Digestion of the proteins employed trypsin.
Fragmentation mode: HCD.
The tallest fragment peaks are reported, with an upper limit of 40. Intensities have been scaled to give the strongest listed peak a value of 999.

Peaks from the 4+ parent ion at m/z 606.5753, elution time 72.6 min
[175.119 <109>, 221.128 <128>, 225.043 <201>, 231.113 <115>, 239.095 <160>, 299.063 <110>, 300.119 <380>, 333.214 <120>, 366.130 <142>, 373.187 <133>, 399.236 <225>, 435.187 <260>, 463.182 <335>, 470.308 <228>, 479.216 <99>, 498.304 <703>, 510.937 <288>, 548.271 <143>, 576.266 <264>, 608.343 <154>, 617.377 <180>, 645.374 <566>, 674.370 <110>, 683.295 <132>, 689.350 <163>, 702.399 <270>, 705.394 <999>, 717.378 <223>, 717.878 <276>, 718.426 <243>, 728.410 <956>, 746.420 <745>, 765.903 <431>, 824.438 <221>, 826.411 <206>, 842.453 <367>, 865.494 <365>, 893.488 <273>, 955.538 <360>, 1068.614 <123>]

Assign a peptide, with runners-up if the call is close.
REIVFTFPSDYILHPFQSVK
Conf.: 0.99
Other contenders: none close

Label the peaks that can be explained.
300.12 -> PSD internal, 333.21 -> y3, 366.13 -> SDY internal, 373.19 -> PFQ internal, 399.24 -> b3, 463.18 -> PSDY internal, 470.31 -> a4, 479.22 -> SDYI internal, 498.30 -> b4, 510.94 -> y13+++, 576.27 -> PSDYI internal, 608.34 -> y5, 617.38 -> a5, 645.37 -> b5, 689.35 -> PSDYIL internal, 705.39 -> y6, 717.38 -> y12++, 717.88 -> y12++ M+1, 718.43 -> a6, 728.41 -> b6-H2O, 746.42 -> b6, 765.90 -> y13++, 824.44 -> y7-H2O, 842.45 -> y7, 865.49 -> a7, 893.49 -> b7, 955.54 -> y8, 1068.61 -> y9

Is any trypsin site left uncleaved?
After R1; 1 in total.